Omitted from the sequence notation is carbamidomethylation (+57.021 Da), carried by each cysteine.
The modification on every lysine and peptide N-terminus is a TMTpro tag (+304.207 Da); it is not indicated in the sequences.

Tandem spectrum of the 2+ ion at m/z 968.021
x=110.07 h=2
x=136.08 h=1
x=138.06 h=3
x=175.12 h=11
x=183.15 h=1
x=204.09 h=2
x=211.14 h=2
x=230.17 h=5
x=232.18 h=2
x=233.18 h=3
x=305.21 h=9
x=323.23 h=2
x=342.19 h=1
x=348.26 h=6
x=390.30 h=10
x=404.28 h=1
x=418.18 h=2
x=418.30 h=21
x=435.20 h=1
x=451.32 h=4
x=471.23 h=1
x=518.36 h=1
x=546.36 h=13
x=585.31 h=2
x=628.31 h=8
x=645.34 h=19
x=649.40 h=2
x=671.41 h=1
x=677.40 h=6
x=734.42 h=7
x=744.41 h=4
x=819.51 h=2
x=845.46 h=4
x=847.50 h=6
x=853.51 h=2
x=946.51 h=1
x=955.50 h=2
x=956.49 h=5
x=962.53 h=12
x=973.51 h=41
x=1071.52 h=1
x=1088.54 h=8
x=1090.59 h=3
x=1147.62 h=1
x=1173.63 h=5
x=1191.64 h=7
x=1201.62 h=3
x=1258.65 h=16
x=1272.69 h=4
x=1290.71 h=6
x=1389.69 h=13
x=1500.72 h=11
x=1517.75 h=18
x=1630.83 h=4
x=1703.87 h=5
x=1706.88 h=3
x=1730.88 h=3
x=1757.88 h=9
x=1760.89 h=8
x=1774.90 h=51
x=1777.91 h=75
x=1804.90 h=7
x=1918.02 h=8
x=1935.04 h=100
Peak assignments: y1 +R = 175.12, y3 +ME = 435.20, y5 +PL = 645.34, y6 +V = 744.41, y7 +T = 845.46, y8 +Q = 973.51, y9 +D = 1088.54, y10 +I = 1201.62, y11 +G = 1258.65, y12 +M = 1389.69, y13 +Q = 1517.75, b1 +I = 418.30, b2 +Q = 546.36, b3 +M = 677.40, b4 +G = 734.42, b5 +I = 847.50, b6 +D = 962.53, b7 +Q = 1090.59, b8 +T = 1191.64, b9 +V = 1290.71, y3-17 = 418.18, y5-17 = 628.31, y8-18 = 955.50, y8-17 = 956.49, y9-17 = 1071.52, y13-17 = 1500.72, b8-18 = 1173.63, b9-18 = 1272.69, a1 = 390.30, a2 = 518.36, a3 = 649.40, a5 = 819.51, prec = 1935.04, internal PL-28 = 183.15, internal PL = 211.14, internal PLM = 342.19, internal PLME = 471.23, tag ion = 305.21
Ranked matches:
- IQMGIDQTVPLMER, 0.99
PTMs: only the fixed ones | Intensity explained: 65% | Backbone bonds with an ion: 11 of 13 | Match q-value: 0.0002 | Protein match: BLOC-1-related complex subunit 5 (Borcs5, F7EXS9) | Location: 159-172

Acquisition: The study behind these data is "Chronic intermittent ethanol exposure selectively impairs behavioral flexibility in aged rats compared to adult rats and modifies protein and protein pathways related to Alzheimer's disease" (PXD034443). Taxonomy: Rattus norvegicus. Sample details: material: hippocampus; time: aged (70 weeks old at start); tmt mix: ethanol gavage and water gavage rats; fraction: 4. Protease for the digest: trypsin. Run on Q Exactive HF.